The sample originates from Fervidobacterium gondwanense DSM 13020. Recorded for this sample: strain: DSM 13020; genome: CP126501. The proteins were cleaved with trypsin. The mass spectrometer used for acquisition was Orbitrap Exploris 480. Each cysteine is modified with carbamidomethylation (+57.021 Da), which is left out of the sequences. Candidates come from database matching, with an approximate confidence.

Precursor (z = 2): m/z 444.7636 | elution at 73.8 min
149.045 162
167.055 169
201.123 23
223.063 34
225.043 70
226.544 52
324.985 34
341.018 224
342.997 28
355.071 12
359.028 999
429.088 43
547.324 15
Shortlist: {"DLLPVGFK": "toss-up"}
Neutral mass: 887.513 Da
Peaks accounted for:
- 201.123: a2
- 547.324: y5